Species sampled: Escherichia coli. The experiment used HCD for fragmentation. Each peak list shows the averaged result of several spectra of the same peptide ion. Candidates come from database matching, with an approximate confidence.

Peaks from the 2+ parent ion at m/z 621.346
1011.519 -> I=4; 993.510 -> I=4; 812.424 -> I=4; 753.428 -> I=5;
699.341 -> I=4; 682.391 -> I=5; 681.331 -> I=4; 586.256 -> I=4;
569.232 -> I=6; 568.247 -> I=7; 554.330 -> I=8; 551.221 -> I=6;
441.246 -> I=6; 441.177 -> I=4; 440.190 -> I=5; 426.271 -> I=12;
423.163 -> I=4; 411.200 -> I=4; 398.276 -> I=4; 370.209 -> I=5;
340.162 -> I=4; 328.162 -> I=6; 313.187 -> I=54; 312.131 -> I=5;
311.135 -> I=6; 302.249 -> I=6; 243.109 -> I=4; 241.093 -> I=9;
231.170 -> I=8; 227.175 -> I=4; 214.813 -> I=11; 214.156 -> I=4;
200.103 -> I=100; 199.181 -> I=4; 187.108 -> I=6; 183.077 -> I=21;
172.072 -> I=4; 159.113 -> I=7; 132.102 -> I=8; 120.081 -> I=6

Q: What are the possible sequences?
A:
- AQIIQQAGNSVL 99%

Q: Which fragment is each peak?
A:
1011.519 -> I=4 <b(10)>; 993.510 -> I=4 <b(10)-H2O>; 812.424 -> I=4 <unassigned>; 753.428 -> I=5 <b(7)>;
699.341 -> I=4 <unassigned>; 682.391 -> I=5 <b(6)>; 681.331 -> I=4 <unassigned>; 586.256 -> I=4 <unassigned>;
569.232 -> I=6 <unassigned>; 568.247 -> I=7 <unassigned>; 554.330 -> I=8 <b(5)>; 551.221 -> I=6 <unassigned>;
441.246 -> I=6 <IQQA internal>; 441.177 -> I=4 <unassigned>; 440.190 -> I=5 <unassigned>; 426.271 -> I=12 <b(4)>;
423.163 -> I=4 <unassigned>; 411.200 -> I=4 <unassigned>; 398.276 -> I=4 <a(4)>; 370.209 -> I=5 <IQQ internal>;
340.162 -> I=4 <unassigned>; 328.162 -> I=6 <QQA internal>; 313.187 -> I=54 <b(3)>; 312.131 -> I=5 <unassigned>;
311.135 -> I=6 <unassigned>; 302.249 -> I=6 <unassigned>; 243.109 -> I=4 <AGN internal>; 241.093 -> I=9 <unassigned>;
231.170 -> I=8 <y(2)>; 227.175 -> I=4 <II internal>; 214.813 -> I=11 <unassigned>; 214.156 -> I=4 <unassigned>;
200.103 -> I=100 <b(2)>; 199.181 -> I=4 <II-CO internal>; 187.108 -> I=6 <SV internal>; 183.077 -> I=21 <b(2)-NH3>;
172.072 -> I=4 <GN internal>; 159.113 -> I=7 <SV-CO internal>; 132.102 -> I=8 <y(1)>; 120.081 -> I=6 <unassigned>

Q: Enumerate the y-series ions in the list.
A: y1 and y2.

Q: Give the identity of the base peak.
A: The signal at m/z 200.103 corresponds to b(2), namely the first 2 residues (AQ), charge 1+.